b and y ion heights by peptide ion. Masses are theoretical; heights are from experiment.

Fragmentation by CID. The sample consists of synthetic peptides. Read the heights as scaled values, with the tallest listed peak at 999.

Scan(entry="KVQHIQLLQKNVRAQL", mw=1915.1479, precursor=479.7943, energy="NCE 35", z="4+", msms=[(228.171, 33, "b2+"), (245.482, 11, "b6+++"), (247.148, 22, "b4++"), (260.160, 22, "y2+"), (303.690, 44, "b5++"), (319.526, 11, "y8+++"), (320.871, 11, "b8+++"), (331.198, 11, "y3+"), (350.709, 89, "y6++"), (356.229, 33, "b3+"), (357.221, 33, "y9+++"), (363.557, 22, "b9+++"), (367.719, 89, "b6++"), (394.915, 67, "y10+++"), (406.256, 67, "b10+++"), (414.756, 133, "y7++"), (424.261, 144, "b7++"), (437.602, 11, "y11+++"), (444.270, 67, "b11+++"), (487.299, 133, "y4+"), (493.288, 233, "b4+"), (520.983, 111, "y13+++"), (529.326, 44, "b13+++"), (535.327, 133, "y9++"), (544.832, 233, "b9++"), (553.006, 133, "b14+++"), (563.669, 67, "y14+++"), (586.367, 233, "y5+"), (591.870, 477, "y10++"), (595.692, 555, "b15+++"), (596.692, 999, "y15+++"), (606.372, 89, "b5+"), (608.880, 89, "b10++"), (655.899, 200, "y11++"), (665.901, 22, "b11++"), (700.410, 333, "y6+"), (712.441, 122, "y12++"), (715.436, 33, "b12++"), (734.431, 33, "b6+"), (780.970, 111, "y13++"), (828.505, 78, "y7+"), (829.005, 44, "b14++"), (847.515, 22, "b7+"), (960.599, 33, "b8+"), (1088.657, 22, "b9+")])

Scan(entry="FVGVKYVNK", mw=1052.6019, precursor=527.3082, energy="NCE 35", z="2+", msms=[(247.144, 329, "b2+"), (261.156, 110, "y2+"), (304.166, 110, "b3+"), (326.195, 37, "y5++"), (360.224, 49, "y3+"), (397.234, 24, "b7++"), (403.234, 73, "b4+"), (404.240, 670, "y7++"), (454.255, 329, "b8++"), (651.382, 305, "y5+"), (694.392, 49, "b6+"), (750.451, 61, "y6+"), (793.461, 110, "b7+"), (807.472, 999, "y7+"), (906.541, 37, "y8+"), (907.504, 134, "b8+")])

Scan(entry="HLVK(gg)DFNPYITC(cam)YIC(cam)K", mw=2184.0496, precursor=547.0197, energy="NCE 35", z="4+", msms=[(175.613, 20, "b3++"), (210.617, 20, "y3++"), (251.150, 20, "b2+"), (292.149, 60, "y4++"), (296.682, 20, "b4++"), (307.143, 50, "y2+"), (350.219, 20, "b3+"), (354.195, 30, "b5++"), (355.854, 10, "b8+++"), (372.164, 200, "y5++"), (410.208, 50, "b9+++"), (420.228, 220, "y3+"), (422.688, 290, "y6++"), (427.730, 30, "b6++"), (447.903, 60, "b10+++"), (479.230, 40, "y7++"), (481.586, 440, "b11+++"), (484.751, 80, "b7++"), (533.277, 999, "b8++"), (534.929, 170, "b12+++"), (560.762, 20, "y8++"), (583.291, 410, "y4+"), (589.284, 70, "b13+++"), (592.357, 40, "b4+"), (609.288, 30, "y9++"), (612.620, 10, "y13+++"), (614.809, 260, "b9++"), (626.978, 100, "b14+++"), (645.643, 30, "y14+++"), (666.310, 20, "y10++"), (671.351, 430, "b10++"), (680.322, 90, "b15+++"), (683.338, 20, "y15+++"), (707.383, 70, "b5+"), (721.875, 180, "b11++"), (739.844, 20, "y11++"), (743.321, 270, "y5+"), (801.890, 220, "b12++"), (844.369, 120, "y6+"), (883.422, 90, "b13++"), (939.964, 80, "b14++"), (957.453, 20, "y7+")])

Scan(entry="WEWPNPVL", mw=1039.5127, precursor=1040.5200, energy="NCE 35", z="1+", msms=[(316.129, 20, "b2+"), (328.223, 130, "y3+"), (442.266, 30, "y4+"), (502.208, 150, "b3+"), (539.319, 999, "y5+"), (599.261, 40, "b4+"), (713.304, 220, "b5+"), (725.398, 689, "y6+"), (810.357, 40, "b6+"), (909.425, 709, "b7+")])

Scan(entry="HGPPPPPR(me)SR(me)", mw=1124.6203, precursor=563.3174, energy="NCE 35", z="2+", msms=[(189.135, 20, "y1+"), (195.088, 40, "b2+"), (276.167, 10, "y2+"), (320.698, 40, "y5++"), (369.224, 190, "y6++"), (389.193, 30, "b4+"), (417.751, 110, "y7++"), (466.277, 999, "y8++"), (486.246, 60, "b5+"), (494.788, 300, "y9++"), (543.336, 90, "y4+"), (640.389, 50, "y5+"), (737.442, 80, "y6+"), (834.494, 130, "y7+"), (931.547, 50, "y8+"), (937.500, 40, "b9+")])

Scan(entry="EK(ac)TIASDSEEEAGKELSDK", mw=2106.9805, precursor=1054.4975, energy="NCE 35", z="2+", msms=[(300.155, 10, "b2+"), (349.172, 70, "y3+"), (401.203, 50, "b3+"), (462.256, 90, "y4+"), (514.287, 30, "b4+"), (585.324, 50, "b5+"), (591.298, 150, "y5+"), (631.275, 10, "b11++"), (661.310, 30, "y12++"), (672.356, 20, "b6+"), (718.823, 10, "y13++"), (719.393, 70, "y6+"), (759.352, 30, "b14++"), (762.339, 50, "y14++"), (776.415, 220, "y7+"), (787.383, 50, "b7+"), (797.858, 130, "y15++"), (823.873, 20, "b15++"), (847.452, 280, "y8+"), (854.400, 90, "y16++"), (874.415, 20, "b8+"), (880.415, 10, "b16++"), (904.923, 260, "y17++"), (923.931, 10, "b17++"), (976.495, 200, "y9+"), (981.445, 90, "b18++"), (989.976, 999, "y18++"), (1003.458, 30, "b9+"), (1105.537, 250, "y10+"), (1132.500, 50, "b10+"), (1234.580, 90, "y11+"), (1261.543, 50, "b11+"), (1321.612, 649, "y12+"), (1332.580, 30, "b12+"), (1389.602, 10, "b13+"), (1436.639, 230, "y13+"), (1517.697, 20, "b14+"), (1523.671, 529, "y14+"), (1594.708, 539, "y15+"), (1646.739, 70, "b15+"), (1707.792, 100, "y16+"), (1759.823, 60, "b16+"), (1808.840, 80, "y17+"), (1846.855, 10, "b17+"), (1961.882, 50, "b18+")])

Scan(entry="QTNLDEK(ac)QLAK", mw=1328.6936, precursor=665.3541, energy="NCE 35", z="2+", msms=[(218.150, 100, "y2+"), (230.114, 50, "b2+"), (315.203, 10, "y5++"), (331.234, 100, "y3+"), (344.156, 40, "b3+"), (379.724, 20, "y6++"), (436.211, 999, "b7++"), (437.237, 20, "y7++"), (457.241, 40, "b4+"), (459.293, 110, "y4+"), (493.779, 150, "y8++"), (500.241, 60, "b8++"), (550.801, 130, "y9++"), (556.783, 180, "b9++"), (572.267, 70, "b5+"), (592.301, 90, "b10++"), (601.325, 210, "y10++"), (629.398, 250, "y5+"), (701.310, 280, "b6+"), (758.441, 220, "y6+"), (871.416, 40, "b7+"), (873.468, 420, "y7+"), (986.552, 100, "y8+"), (999.474, 30, "b8+"), (1100.595, 80, "y9+"), (1112.558, 80, "b9+"), (1183.595, 220, "b10+"), (1201.642, 50, "y10+")])

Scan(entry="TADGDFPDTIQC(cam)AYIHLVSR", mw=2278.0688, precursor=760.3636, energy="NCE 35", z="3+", msms=[(288.119, 50, "b3+"), (460.167, 50, "b5+"), (474.303, 20, "y4+"), (559.792, 10, "y9++"), (607.236, 100, "b6+"), (611.362, 30, "y5+"), (623.822, 10, "y10++"), (680.364, 20, "y11++"), (704.289, 50, "b7+"), (724.446, 20, "y6+"), (730.888, 60, "y12++"), (788.401, 40, "y13++"), (836.927, 999, "y14++"), (887.510, 10, "y7+"), (910.462, 480, "y15++"), (958.547, 10, "y8+"), (967.975, 130, "y16++"), (996.486, 300, "y17++"), (1033.447, 20, "b10+"), (1053.999, 959, "y18++"), (1089.518, 20, "y19++")])

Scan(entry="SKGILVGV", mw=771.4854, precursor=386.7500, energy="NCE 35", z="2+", msms=[(118.086, 50, "y1+"), (175.108, 529, "y2+"), (216.134, 160, "b2+"), (273.156, 10, "b3+"), (274.176, 230, "y3+"), (299.700, 30, "b6++"), (328.211, 80, "b7++"), (499.324, 280, "b5+"), (500.344, 70, "y5+"), (557.366, 210, "y6+"), (598.392, 999, "b6+"), (655.414, 260, "b7+")])

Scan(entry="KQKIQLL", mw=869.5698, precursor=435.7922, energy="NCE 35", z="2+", msms=[(132.102, 21, "y1+"), (245.186, 191, "y2+"), (257.161, 42, "b2+"), (313.703, 42, "b5++"), (370.245, 531, "b6++"), (371.745, 85, "y6++"), (373.245, 42, "y3+"), (385.256, 999, "b3+"), (498.340, 85, "b4+"), (614.424, 106, "y5+"), (626.398, 170, "b5+"), (739.482, 64, "b6+"), (742.482, 340, "y6+")])